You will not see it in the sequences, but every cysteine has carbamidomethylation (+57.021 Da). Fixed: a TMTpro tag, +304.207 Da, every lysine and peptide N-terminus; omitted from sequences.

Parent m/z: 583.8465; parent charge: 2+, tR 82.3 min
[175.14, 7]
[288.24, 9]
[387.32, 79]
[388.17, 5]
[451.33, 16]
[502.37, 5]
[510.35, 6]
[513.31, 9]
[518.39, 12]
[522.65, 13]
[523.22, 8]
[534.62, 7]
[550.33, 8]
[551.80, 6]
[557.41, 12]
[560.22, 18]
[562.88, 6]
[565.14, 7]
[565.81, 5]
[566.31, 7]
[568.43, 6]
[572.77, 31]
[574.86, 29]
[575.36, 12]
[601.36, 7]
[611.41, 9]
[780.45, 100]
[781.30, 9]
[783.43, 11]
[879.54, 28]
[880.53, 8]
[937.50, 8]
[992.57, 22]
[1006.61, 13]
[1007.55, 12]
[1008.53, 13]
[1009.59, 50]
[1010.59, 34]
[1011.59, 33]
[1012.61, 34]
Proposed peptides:
  NVFDVLR | 99%
PTMs: only the fixed ones
Calculated monoisotopic mass: 1165.6780 Da
Precursor error: +0.4 ppm
Organism: Streptomyces formicae
Measured neutral mass: 1165.678 Da
Identified fragments:
y1 175.14
y2 288.24
y3 387.32
y4 502.37
b2 518.39
b4 780.45
b5 879.54
b6 992.57
p-18(2+) 574.86
y3 13C 388.17
b4 13C 781.30
b5 13C 880.53

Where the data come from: The specimen is from Streptomyces formicae. Recorded for this sample: material: whole-cell biomass; medium: SFM agar; time: 5 days growth. Protease used: trypsin. Instrument: Orbitrap Eclipse (fragmentation by CID). Fragment masses are of low resolution, good to about 0.5 m/z.